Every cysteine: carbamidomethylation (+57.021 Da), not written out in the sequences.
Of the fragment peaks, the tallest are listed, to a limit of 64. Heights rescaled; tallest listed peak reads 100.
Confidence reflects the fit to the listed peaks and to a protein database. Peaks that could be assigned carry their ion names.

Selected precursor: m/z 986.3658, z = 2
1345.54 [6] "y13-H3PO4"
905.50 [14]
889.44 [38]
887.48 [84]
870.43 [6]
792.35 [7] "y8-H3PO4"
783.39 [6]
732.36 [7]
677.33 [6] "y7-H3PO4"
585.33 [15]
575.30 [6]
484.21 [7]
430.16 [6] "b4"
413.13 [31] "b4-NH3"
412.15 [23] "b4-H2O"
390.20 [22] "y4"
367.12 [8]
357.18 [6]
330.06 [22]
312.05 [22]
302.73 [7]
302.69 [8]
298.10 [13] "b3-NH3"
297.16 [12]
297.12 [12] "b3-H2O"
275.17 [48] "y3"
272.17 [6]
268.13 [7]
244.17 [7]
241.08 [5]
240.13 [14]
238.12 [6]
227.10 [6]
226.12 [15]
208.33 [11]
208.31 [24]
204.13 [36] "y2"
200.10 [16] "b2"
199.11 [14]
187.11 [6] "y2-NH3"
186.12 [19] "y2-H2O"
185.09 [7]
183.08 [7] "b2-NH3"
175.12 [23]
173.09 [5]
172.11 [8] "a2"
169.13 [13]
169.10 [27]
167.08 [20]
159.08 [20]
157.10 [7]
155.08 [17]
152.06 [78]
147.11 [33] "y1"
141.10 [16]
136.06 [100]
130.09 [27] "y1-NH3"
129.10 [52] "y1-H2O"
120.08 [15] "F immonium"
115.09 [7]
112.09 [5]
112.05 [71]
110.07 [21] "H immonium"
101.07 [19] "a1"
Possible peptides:
  QADDVADDHDDS(+79.97)AFDAGK (very high)
Chemical formula: C76H111N22O38P | Matched intensity: 35% | Protein: PHD finger and BAH domain-containing protein (NCU07412, Q7S1G1) | Position in protein: 866-883 | Stretches of unproven order: Q1-A2, V5-F14

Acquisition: The sample derives from Neurospora crassa. The sample: strain: FGSC 2489; genotype: wild type; medium: Vogel's salts, pre-grown on 2% sucrose; treatment: glucomannodextrins; dose: 2 mM; time: 2 minute; extract: IMAC phosphopeptide enrichment. Digestion protease: trypsin. Spectra were acquired on Q Exactive.